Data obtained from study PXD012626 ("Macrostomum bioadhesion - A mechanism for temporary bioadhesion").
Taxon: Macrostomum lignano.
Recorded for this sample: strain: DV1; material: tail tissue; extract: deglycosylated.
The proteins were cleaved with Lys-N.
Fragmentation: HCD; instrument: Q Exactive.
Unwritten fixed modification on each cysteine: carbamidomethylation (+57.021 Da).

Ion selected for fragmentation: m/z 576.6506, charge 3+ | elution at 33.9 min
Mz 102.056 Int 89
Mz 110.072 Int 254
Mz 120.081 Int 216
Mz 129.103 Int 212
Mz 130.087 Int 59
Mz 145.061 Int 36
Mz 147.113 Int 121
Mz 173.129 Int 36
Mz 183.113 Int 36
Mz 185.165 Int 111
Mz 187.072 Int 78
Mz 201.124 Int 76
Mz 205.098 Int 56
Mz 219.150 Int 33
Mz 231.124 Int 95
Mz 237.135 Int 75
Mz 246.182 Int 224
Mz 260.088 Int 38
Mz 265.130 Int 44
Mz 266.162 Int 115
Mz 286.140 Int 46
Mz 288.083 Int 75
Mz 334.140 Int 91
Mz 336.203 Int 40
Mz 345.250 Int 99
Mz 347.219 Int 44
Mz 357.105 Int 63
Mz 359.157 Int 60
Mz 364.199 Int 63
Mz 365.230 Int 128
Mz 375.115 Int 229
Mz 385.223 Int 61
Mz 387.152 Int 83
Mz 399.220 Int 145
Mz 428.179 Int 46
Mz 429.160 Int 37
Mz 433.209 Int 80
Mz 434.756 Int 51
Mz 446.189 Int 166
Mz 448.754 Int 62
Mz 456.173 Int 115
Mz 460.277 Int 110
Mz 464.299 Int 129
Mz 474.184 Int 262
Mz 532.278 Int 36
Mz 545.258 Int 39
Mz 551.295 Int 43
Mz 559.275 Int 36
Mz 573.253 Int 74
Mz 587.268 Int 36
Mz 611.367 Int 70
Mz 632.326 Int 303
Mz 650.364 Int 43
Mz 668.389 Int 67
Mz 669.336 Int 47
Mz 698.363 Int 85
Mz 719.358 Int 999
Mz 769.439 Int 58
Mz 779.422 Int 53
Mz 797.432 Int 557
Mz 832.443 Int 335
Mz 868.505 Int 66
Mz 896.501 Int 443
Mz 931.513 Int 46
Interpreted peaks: [(147.113, "y1"), (246.182, "y2"), (345.250, "y3"), (173.129, "y3^2+"), (460.277, "y4"), (632.326, "y6"), (719.358, "y7"), (832.443, "y8"), (931.513, "y9"), (266.162, "b2"), (365.230, "b3"), (464.299, "b4"), (611.367, "b5"), (668.389, "b6"), (797.432, "b7"), (399.220, "b7^2+"), (896.501, "b8"), (448.754, "b8^2+"), (129.103, "y1-H2O"), (130.087, "y1-NH3"), (347.219, "b3-H2O"), (779.422, "b7-H2O"), (769.439, "a7"), (868.505, "a8"), (145.061, "internal SG"), (183.113, "internal IS-H2O"), (187.072, "internal GE"), (201.124, "internal IS"), (205.098, "internal FG"), (237.135, "internal HV"), (260.088, "internal SGD"), (286.140, "internal GEV"), (288.083, "internal GDD"), (334.140, "internal FGE"), (336.203, "internal HVV"), (375.115, "internal SGDD"), (387.152, "internal GDDV"), (433.209, "internal VFGE"), (102.056, "imm E"), (110.072, "imm H"), (120.081, "imm F")]
Top candidate: KHVVFGEVISGDDVVK
Estimated probability: 99%
Also possible: none close
Monoisotopic mass: 1726.9254 Da
Precursor error: +2.7 ppm
Intensity explained: 79%
Backbone bonds with an ion: 13 of 15
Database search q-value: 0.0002
Order not shown by the fragments: K1-H2, G11-D12